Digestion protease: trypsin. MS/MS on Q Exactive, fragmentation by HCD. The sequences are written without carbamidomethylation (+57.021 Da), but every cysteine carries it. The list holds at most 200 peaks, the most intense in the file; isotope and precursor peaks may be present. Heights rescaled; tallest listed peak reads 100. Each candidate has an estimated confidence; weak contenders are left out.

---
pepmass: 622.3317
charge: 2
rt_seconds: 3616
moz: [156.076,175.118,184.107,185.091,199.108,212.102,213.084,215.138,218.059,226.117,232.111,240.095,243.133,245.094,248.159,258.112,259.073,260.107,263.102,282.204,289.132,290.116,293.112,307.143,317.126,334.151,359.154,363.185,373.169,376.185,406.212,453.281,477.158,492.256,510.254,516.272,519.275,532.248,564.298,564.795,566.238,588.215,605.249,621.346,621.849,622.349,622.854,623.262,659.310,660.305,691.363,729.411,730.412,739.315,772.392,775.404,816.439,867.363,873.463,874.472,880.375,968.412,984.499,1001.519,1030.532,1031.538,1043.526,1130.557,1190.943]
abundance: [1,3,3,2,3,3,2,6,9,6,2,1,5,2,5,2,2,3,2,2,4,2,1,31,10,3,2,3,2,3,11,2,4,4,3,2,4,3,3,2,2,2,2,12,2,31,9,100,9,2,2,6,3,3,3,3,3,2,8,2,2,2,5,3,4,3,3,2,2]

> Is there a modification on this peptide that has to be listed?
No modifications to list.

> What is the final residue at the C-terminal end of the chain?
Lysine (K).

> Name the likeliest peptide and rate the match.
IEQGSPLGVDTK
Estimated confidence: confident

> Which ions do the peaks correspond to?
y9 at 873.463 | y7 at 729.411 | a2 at 215.138 | b2 at 243.133 | y2 at 248.159 | y10-NH3 at 984.499 | y10-H2O^2 at 492.256 | y5 at 519.275 | y7 isotope at 730.412 | y3 at 363.185 | y10 at 1001.519 | y8 at 816.439 | y11 at 1130.557 | y9 isotope at 874.472 | internal GVDT at 373.169

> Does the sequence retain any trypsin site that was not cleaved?
None.

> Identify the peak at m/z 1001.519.
m/z 1001.519 is identified as y10, representing the last 10 residues (QGSPLGVDTK), charge 1+.

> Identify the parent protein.
Heterodisulfide reductase (hdrD, O67093), residues 157 to 168.